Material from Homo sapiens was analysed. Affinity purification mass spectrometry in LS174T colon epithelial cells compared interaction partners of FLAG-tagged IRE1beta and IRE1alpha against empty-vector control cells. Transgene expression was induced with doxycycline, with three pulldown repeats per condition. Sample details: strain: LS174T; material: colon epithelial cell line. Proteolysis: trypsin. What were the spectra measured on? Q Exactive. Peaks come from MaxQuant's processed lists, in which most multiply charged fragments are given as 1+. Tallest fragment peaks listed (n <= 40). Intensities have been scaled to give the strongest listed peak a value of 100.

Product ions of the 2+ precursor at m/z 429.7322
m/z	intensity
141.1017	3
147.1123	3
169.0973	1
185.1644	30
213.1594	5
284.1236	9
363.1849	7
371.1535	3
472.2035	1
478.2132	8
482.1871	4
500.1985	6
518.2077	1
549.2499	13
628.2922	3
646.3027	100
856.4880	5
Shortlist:
1) VIPADSEK | high, 99%
Modified residues: none
Error: +0.5 ppm
Cleavages seen: 5 of 7
Fragment annotation: internal PA-CO at 141.1017 | y1 at 147.1123 | internal PA at 169.0973 | a2 at 185.1644 | b2 at 213.1594 | internal PAD at 284.1236 | y3 at 363.1849 | internal PADS at 371.1535 | y4 at 478.2132 | internal PADSE at 500.1985 | y5 at 549.2499 | y6-H2O at 628.2922 | y6 at 646.3027